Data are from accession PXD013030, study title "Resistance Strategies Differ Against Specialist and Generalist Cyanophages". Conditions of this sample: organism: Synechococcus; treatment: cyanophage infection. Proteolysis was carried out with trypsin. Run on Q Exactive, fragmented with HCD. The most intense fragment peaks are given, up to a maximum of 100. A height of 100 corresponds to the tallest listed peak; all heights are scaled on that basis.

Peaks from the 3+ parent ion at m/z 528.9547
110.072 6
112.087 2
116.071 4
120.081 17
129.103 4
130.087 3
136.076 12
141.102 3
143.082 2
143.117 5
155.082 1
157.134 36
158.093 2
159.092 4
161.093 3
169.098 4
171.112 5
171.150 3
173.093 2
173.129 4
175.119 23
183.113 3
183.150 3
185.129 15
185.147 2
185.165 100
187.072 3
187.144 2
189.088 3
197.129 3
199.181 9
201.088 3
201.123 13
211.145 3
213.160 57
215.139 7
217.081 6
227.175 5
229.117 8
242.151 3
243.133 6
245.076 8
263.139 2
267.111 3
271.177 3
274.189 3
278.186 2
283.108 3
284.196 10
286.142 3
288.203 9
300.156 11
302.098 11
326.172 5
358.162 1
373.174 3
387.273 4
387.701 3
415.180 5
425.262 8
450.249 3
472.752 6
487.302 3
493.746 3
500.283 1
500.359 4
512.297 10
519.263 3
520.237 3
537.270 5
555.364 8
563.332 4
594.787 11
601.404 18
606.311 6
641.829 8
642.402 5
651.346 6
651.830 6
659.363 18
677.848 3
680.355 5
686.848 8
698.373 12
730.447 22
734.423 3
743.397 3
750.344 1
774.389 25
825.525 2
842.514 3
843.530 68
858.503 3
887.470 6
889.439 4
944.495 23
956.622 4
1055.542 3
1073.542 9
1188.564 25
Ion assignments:
175.119 → y1 +R
288.203 → y2 +L
425.262 → y3 +H
512.297 → y4 +S
659.363 → y5 +F
774.389 → y6 +D
387.701 → y6(2+)
887.470 → y7 +L
944.495 → y8 +G
472.752 → y8(2+)
537.270 → y9(2+) +E
1188.564 → y10 +D
594.787 → y10(2+)
686.848 → y12(2+) +AI
213.160 → b2 +VL
284.196 → b3 +A
698.373 → b7
1073.542 → b10 +LDF
158.093 → y1-NH3
271.177 → y2-NH3
677.848 → y12-H2O(2+)
680.355 → b7-H2O
1055.542 → b10-H2O
185.165 → a2
143.117 → int(GL-CO)
157.134 → int(LA-CO)
171.112 → int(GL)
185.129 → int(LA)
187.072 → int(EG)
201.123 → int(ID-CO)
217.081 → int(DE-CO)
229.117 → int(ID)
245.076 → int(DE)
286.142 → int(GLD)
300.156 → int(AID)
302.098 → int(DEG)
358.162 → int(IDE)
415.180 → int(IDEG)
110.072 → imm(H)
112.087 → imm(R-NH3)
120.081 → imm(F)
Best hit: VLAIDEGLDFSHLR (low) / VLALDEGLDFSHLR (low)